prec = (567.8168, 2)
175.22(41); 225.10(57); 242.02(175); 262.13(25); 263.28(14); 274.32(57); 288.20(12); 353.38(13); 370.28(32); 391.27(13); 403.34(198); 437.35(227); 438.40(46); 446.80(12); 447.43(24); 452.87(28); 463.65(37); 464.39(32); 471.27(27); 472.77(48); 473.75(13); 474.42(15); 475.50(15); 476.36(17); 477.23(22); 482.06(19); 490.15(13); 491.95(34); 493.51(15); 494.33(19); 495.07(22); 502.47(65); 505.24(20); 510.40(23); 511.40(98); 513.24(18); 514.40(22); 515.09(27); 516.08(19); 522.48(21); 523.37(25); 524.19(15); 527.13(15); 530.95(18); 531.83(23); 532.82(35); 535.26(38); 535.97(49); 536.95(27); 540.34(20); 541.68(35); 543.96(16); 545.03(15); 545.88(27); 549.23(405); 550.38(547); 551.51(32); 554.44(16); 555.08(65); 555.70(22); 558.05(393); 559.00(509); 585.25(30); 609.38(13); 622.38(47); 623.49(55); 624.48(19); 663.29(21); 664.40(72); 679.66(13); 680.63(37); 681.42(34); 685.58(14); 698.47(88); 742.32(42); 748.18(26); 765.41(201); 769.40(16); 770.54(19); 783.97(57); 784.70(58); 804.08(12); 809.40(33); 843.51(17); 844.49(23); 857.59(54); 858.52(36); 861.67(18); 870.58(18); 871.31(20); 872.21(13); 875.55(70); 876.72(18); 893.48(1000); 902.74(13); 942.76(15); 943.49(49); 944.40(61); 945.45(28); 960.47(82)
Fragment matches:
175.22 y1+ +R
274.32 y2+ +V
437.35 y3+ +Y
550.38 y4+ +I
664.40 y5+ +N
765.41 y6+ +T
893.48 y7+ +Q
511.40 y8++ +Q
242.02 b2+ +LQ
370.28 b3+ +Q
471.27 b4+ +T
585.25 b5+ +N
698.47 b6+ +I
960.47 b8+ +YV
875.55 y7-H2O+
225.10 b2-NH3+
844.49 b7-NH3+
943.49 b8-NH3+
559.00 p-H2O++
438.40 y3+ 13C
551.51 y4+ 13C
876.72 y7-H2O+ 13C
Putative peptide: LQQTNIYVR [99%]
Matched intensity: 54% | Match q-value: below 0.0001

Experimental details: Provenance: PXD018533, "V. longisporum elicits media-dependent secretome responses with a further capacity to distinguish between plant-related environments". Organism(s): Verticillium longisporum. Recorded for this sample: strain: Vl43; material: culture supernatant (exoproteome); medium: simulated xylem medium; time: 4 days in test medium after 4 days pre-culture. Proteolysis was carried out with trypsin. Data were collected with CID fragmentation on LTQ Orbitrap Velos. The fragment scans are low resolution (about ±0.5 m/z).